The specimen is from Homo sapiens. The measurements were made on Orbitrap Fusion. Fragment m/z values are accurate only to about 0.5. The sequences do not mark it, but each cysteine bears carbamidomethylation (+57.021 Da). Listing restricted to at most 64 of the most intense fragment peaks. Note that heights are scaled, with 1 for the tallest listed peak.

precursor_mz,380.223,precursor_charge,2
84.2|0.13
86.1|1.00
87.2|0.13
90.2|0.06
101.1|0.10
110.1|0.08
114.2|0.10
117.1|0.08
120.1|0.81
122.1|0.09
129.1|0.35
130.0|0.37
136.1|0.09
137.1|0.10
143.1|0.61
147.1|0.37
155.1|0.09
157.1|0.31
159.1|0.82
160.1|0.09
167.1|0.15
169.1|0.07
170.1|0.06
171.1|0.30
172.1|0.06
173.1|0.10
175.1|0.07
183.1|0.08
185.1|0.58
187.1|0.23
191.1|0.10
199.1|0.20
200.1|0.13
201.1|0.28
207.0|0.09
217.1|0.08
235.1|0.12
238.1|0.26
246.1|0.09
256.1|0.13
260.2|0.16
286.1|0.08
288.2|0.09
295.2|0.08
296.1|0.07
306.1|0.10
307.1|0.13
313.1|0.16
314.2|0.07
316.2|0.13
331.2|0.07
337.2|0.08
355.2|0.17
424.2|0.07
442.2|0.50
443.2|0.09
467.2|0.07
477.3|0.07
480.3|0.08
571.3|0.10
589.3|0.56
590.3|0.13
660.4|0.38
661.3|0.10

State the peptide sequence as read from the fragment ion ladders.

Converting the precursor at m/z 380.223 (2+) to neutral mass gives 758.431 Da.

The y-ion series, read from the C-terminus, with a start of 19.018 (water plus a proton):
y 185.1: +166.1 = a stretch that the mass alone does not identify
y 355.2: +170.1 = tentatively A + V, or G + L/I, order unknown
y 442.2: +87.0 = S
y 589.3: +147.1 = F
y 660.4: +71.1 = A
Mass difference, last y ion to MH+: 99.0 = V

These singly charged ions give only part of the sequence: VAFS<gap 170.1><gap 166.1>.

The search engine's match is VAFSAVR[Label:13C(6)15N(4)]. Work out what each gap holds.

170.1 = AV (calculated 170.106)
166.1 = R[Label:13C(6)15N(4)] (calculated 166.109)
Whole peptide: calculated 758.431 Da, measured 758.431.

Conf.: 0.99
Fragment ions:
  120.1 imm F
  143.1 a2
  167.1 y1-H2O
  171.1 b2
  185.1 y1
  295.2 y5++
  337.2 y3-H2O
  355.2 y3
  424.2 y4-H2O
  442.2 y4
  443.2 y4 isotope
  571.3 y5-H2O
  589.3 y5
  590.3 y5 isotope
  660.4 y6
  661.3 y6 isotope